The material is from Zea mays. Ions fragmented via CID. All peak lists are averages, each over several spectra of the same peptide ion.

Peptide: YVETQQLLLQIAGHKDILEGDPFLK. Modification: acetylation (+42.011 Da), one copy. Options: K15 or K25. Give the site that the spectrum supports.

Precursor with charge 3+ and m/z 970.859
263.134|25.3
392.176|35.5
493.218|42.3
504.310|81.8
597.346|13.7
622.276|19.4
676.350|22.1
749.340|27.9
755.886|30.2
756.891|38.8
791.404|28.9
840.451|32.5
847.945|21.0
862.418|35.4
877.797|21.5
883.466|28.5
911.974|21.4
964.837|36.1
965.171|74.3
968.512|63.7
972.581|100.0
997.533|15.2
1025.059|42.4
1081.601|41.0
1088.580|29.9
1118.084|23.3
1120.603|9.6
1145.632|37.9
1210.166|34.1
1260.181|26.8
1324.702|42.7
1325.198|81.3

The modification is assigned to K15: YVETQQLLLQIAGHK[Acetyl]DILEGDPFLK. The ions y4 at 504.310, y6 at 676.350 and b19++ at 1118.084 fit K15 and not K25.

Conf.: 0.98
Annotation: 504.310 is y4, 1325.198 is y23++ iso1, 965.171 is precursor-NH3+++, 968.512 is y17++, 1324.702 is y23++, 1025.059 is y18++, 493.218 is b4, 1081.601 is y19++, 1145.632 is y20++, 964.837 is precursor-H2O+++, 392.176 is b3, 862.418 is b7, 840.451 is y22+++, 755.886 is y13++, 1088.580 is b9, 791.404 is y14++, 883.466 is y23+++, 749.340 is b6, 1260.181 is y22++, 263.134 is b2, 1118.084 is b19++, 676.350 is y6, 911.974 is y16++, 847.945 is y15++